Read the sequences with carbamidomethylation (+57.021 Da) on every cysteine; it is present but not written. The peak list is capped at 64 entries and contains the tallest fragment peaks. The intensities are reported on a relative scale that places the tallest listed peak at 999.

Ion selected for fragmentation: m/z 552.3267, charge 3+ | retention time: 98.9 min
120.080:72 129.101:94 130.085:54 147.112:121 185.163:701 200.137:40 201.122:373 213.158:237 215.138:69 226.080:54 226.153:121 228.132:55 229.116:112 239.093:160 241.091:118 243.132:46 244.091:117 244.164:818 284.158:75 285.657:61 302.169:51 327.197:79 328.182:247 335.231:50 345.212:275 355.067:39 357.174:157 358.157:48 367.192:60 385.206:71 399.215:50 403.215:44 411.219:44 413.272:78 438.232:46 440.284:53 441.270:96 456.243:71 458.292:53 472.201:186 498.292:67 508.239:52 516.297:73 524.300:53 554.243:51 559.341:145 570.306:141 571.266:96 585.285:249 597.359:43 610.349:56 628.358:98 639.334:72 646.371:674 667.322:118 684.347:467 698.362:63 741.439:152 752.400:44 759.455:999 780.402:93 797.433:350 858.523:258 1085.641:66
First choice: VIDIENLVLSTLTPK (confident)
Theoretical neutral mass: 1653.9553 Da
Matched intensity: 83%
Bond coverage: 13 of 14
Observed mass: 1653.958 Da
Order not shown by the fragments: V1-I2
Fragment assignments: {"759.455": "y7", "244.164": "y2", "185.163": "a2", "646.371": "y6", "684.347": "b6", "201.122": "int(LS)", "797.433": "b7", "345.212": "y3", "858.523": "y8", "328.182": "b3", "213.158": "b2", "472.201": "int(DIEN)", "357.174": "int(IEN)", "741.439": "y7-H2O", "559.341": "y5", "570.306": "b5", "226.153": "y2-H2O", "147.112": "y1", "667.322": "b6-NH3", "244.091": "int(EN)", "229.116": "int(ID)", "628.358": "y6-H2O", "441.270": "b4", "129.101": "y1-H2O", "780.402": "b7-NH3", "327.197": "y3-H2O", "413.272": "a4", "284.158": "int(LST-H2O)", "456.243": "int(ENLV)", "215.138": "int(TL)", "1085.641": "y10", "228.132": "int(NL)", "226.080": "int(EN-H2O)", "130.085": "y1-NH3", "458.292": "y4", "440.284": "y4-H2O", "302.169": "int(LST)", "358.157": "int(DIE)", "243.132": "int(IE)", "403.215": "int(STLT)", "200.137": "int(NL-CO)"}

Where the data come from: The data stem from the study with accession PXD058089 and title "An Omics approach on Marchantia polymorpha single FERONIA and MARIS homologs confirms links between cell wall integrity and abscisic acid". The specimen is from Marchantia polymorpha. Sample details: run type: fraction series; material: thallus with rhizoids; pooled conditions: Tak-1, Tak-2, Mpfer-1, Mpmri-1; extract: strong cation exchange fractionation; fraction: SCX fraction 8. Peptides were produced with trypsin as the protease. Instrument = Q Exactive Plus; fragmentation = HCD.